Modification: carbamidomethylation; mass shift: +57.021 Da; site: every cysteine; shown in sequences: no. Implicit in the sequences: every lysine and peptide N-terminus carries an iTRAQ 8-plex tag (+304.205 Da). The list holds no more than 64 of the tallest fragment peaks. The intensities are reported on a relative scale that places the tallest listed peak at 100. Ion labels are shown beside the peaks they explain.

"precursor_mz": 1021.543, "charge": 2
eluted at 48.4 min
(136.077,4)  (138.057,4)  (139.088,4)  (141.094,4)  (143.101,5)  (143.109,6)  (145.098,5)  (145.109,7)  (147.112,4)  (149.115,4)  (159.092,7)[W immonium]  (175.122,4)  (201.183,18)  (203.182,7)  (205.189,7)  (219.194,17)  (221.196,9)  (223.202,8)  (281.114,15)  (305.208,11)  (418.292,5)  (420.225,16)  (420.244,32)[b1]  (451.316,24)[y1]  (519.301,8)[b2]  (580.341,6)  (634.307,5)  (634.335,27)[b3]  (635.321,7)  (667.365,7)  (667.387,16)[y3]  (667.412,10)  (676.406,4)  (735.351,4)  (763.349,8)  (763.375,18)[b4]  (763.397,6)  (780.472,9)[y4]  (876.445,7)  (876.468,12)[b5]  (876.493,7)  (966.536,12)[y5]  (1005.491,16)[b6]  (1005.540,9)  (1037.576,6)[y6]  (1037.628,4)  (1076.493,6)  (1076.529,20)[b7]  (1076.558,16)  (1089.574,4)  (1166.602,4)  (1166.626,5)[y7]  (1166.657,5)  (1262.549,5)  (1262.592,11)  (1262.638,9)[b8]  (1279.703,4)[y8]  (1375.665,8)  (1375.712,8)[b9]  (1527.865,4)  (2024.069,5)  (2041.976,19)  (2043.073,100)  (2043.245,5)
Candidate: DVDEIEAWISEK
Confidence: high
Modified residues: only the fixed ones | Elemental formula: C77[13C]14H144N20[15N]2O30 | Calculated mass: 2041.0829 Da | Intensity explained: 34% | Cleavages seen: 10 of 11 | Protein match: Spectrin alpha, non-erythrocytic 1 (SPTAN1, A0ABI8AFI9) | Residues: 1559-1570 | Taxon: Felis catus

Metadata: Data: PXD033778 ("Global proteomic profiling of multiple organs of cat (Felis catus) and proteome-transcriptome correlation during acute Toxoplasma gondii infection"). Sample source (organism): Felis catus. Experimental condition: time: 7 days post-infection. Digested with trypsin. Measurements were performed with TripleTOF 5600 as the instrument.